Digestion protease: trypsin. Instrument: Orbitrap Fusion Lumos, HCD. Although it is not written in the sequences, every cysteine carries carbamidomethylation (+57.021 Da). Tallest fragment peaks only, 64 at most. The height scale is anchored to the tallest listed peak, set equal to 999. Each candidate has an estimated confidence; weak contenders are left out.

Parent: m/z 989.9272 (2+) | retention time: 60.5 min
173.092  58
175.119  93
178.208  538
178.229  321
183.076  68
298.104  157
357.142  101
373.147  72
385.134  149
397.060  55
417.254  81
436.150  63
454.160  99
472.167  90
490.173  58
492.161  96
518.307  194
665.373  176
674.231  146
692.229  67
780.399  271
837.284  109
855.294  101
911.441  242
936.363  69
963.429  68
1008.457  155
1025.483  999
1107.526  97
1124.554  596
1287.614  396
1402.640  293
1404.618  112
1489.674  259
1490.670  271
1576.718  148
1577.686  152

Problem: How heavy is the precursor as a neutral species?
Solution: That works out to 1977.840 Da: (m/z − 1.00728) × 2.

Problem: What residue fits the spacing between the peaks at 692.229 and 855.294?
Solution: A gap of 163.065 fits tyrosine (Y), residue mass 163.063.

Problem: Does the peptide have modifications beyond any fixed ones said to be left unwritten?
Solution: Yes, the peptide is modified: a diglycine remnant of ubiquitin on K15.

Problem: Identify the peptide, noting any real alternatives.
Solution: EADSSSDYVNMDFTK(+114.04)R
Est. probability: 99%

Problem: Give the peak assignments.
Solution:
m/z 173.092: a2
m/z 175.119: y1
m/z 183.076: b2-H2O
m/z 298.104: b3-H2O
m/z 385.134: b4-H2O
m/z 417.254: y2
m/z 472.167: b5-H2O
m/z 490.173: b5
m/z 518.307: y3
m/z 665.373: y4
m/z 674.231: b7-H2O
m/z 692.229: b7
m/z 780.399: y5
m/z 837.284: b8-H2O
m/z 855.294: b8
m/z 911.441: y6
m/z 936.363: b9-H2O
m/z 1008.457: y7-NH3
m/z 1025.483: y7
m/z 1107.526: y8-NH3
m/z 1124.554: y8
m/z 1287.614: y9
m/z 1402.640: y10
m/z 1489.674: y11
m/z 1490.670: y11 13C
m/z 1576.718: y12